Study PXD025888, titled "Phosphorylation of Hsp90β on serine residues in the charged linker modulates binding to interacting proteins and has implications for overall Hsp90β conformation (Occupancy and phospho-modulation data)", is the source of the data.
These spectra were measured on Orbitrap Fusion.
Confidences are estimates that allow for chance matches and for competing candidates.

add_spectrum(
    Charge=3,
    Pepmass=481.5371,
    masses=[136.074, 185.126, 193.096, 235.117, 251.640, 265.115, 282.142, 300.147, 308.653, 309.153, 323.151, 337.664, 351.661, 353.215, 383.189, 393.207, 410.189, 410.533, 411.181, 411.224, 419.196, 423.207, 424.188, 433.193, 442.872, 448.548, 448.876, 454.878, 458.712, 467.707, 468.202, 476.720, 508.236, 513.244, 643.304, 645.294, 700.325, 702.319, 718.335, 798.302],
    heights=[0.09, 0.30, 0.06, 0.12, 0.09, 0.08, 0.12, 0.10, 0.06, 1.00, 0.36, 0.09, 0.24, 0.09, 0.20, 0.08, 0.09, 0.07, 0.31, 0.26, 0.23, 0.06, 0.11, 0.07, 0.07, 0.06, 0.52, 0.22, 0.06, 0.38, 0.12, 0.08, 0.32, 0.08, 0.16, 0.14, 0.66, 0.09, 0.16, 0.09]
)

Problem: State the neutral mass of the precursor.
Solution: Multiplying (m/z − 1.00728) by 3 gives a neutral mass of 1441.589 Da.

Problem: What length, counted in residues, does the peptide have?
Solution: 11 amino acid residues.

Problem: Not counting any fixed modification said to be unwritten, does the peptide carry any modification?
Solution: Yes, as follows: a heavy SILAC label on R2, phosphorylation on S8 and a heavy SILAC label on R11.

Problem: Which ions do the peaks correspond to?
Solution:
700.325 → y6-H3PO4
448.876 → prec-H3PO4+++
467.707 → b8-H3PO4++
323.151 → b5++
508.236 → b4
411.181 → b3
185.126 → y1
411.224 → y3
351.661 → b6++
419.196 → y7-H3PO4++
383.189 → a3
643.304 → y5-H3PO4
645.294 → b5
235.117 → internal PH
468.202 → b8-H3PO4++ isotope
282.142 → b2
424.188 → b7-H2O++
798.302 → y6
136.074 → imm(Y)
702.319 → b6
393.207 → y3-H2O
265.115 → b2-NH3
433.193 → b7++

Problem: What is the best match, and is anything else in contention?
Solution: DR[Label:13C(6)15N(4)]EPHGYS[Phospho]PER[Label:13C(6)15N(4)]
Assignment confidence: secure